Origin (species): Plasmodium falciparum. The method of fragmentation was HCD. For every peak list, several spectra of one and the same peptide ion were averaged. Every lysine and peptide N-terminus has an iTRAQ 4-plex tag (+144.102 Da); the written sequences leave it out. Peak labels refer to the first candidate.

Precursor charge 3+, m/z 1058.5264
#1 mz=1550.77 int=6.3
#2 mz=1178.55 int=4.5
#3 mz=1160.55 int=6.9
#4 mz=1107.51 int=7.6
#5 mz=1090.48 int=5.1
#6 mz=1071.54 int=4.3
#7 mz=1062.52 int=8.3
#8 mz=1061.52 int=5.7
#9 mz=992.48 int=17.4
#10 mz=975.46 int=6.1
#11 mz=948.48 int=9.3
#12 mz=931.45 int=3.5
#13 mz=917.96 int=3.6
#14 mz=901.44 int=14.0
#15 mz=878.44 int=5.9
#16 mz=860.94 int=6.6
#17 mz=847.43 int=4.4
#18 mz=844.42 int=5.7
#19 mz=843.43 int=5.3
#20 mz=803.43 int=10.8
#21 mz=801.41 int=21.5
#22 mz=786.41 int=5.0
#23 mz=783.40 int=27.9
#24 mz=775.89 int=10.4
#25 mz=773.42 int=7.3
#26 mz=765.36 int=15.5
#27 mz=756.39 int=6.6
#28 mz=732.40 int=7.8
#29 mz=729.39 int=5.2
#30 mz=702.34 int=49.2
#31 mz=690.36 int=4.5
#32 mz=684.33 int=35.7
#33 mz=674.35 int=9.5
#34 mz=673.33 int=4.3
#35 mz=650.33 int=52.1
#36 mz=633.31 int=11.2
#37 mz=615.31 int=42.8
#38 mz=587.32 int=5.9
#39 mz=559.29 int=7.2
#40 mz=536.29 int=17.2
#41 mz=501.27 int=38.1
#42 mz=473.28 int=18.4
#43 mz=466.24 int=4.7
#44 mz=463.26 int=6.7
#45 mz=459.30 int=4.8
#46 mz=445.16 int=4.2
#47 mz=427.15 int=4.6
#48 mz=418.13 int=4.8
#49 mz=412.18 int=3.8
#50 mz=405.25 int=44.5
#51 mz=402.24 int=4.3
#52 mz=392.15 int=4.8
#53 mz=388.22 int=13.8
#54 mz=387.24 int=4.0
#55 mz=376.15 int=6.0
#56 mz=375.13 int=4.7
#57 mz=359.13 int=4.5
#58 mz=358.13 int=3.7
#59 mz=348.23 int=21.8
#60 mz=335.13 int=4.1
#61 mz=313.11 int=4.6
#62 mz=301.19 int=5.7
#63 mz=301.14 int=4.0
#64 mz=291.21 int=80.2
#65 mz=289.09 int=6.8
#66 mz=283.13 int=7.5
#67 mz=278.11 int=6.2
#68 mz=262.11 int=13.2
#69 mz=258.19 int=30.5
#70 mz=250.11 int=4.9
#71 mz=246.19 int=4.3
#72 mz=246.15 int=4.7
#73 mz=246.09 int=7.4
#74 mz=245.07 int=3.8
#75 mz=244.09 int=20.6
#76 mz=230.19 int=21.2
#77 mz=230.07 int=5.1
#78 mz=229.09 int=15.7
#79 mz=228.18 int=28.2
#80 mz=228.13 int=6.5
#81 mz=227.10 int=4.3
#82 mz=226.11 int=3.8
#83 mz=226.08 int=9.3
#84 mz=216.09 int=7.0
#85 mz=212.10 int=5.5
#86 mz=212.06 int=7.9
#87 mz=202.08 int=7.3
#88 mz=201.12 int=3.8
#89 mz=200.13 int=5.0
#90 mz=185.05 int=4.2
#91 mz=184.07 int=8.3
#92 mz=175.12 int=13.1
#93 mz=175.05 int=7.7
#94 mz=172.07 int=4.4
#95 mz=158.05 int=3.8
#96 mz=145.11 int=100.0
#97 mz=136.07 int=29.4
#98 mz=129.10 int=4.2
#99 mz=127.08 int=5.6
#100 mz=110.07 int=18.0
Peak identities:
291.21 y1
405.25 y2
536.29 y3
650.33 y4
765.36 y5
878.44 y6
992.48 y7
1107.51 y8
690.36 y9++
1550.77 y11
775.89 y11++
860.94 y13++
917.96 y14++
258.19 b1
501.27 b3
615.31 b4
702.34 b5
801.41 b6
948.48 b7
1062.52 b8
387.24 y2-H2O
388.22 y2-NH3
633.31 y4-NH3
975.46 y7-NH3
1090.48 y8-NH3
1178.55 y18-NH3++
684.33 b5-H2O
783.40 b6-H2O
931.45 b7-NH3
230.19 a1
473.28 a3
587.32 a4
674.35 a5
773.42 a6
172.07 NG internal
184.07 NS-H2O internal
200.13 NL-CO internal
202.08 NS internal
216.09 NE-CO internal
226.08 NE-H2O internal
228.13 NL internal
229.09 NN internal
230.07 DN internal
244.09 NE internal
246.09 NM internal
250.11 NY-CO internal
262.11 FN internal
278.11 NY internal
283.13 NSV-H2O internal
301.14 NSV internal
335.13 YNG internal
358.13 NEN internal
376.15 FNN internal
392.15 NNY internal
445.16 NENS internal
559.29 GNKD internal
136.07 imm(Y)
145.11 tag ion
Possible sequences:
1. LNENSVFNNYNGIGNKDNLDNMNK, 0.99
Modified residues: only the fixed ones; Bond coverage: 19 of 23